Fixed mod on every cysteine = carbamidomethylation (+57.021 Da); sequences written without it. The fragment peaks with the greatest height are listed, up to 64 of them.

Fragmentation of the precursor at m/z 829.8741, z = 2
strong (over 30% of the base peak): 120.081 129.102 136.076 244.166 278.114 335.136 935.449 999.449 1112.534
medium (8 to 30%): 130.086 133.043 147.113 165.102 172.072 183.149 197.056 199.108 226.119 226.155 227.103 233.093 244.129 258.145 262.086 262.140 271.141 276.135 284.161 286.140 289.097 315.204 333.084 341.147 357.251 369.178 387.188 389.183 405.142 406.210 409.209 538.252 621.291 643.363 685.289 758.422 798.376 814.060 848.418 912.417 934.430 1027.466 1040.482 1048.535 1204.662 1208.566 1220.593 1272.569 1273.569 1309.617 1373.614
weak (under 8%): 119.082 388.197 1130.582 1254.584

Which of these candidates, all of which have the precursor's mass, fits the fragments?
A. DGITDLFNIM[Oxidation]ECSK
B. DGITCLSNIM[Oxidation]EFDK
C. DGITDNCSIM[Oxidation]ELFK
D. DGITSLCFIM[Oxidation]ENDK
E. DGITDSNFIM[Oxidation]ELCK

The answer is B. A count of matched b and y ions gives 5 for A, 13 for B, 5 for C, 7 for D and 5 for E.

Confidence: 0.99
Marked peaks:
147.113 y1
262.140 y2
409.209 y3
538.252 y4
685.289 y5
798.376 y6
912.417 y7
999.449 y8
1112.534 y9
1272.569 y10
1373.614 y11
286.140 b3
387.188 b4
129.102 y1-H2O
130.086 y1-NH3
244.129 y2-H2O
621.291 y5-CH4SO
848.418 y7-CH4SO
935.449 y8-CH4SO
1048.535 y9-CH4SO
1208.566 y10-CH4SO
1309.617 y11-CH4SO
369.178 b4-H2O
258.145 a3
120.081 immonium F
133.043 immonium C(cam)
388.197 b4 iso1
1273.569 y10 iso1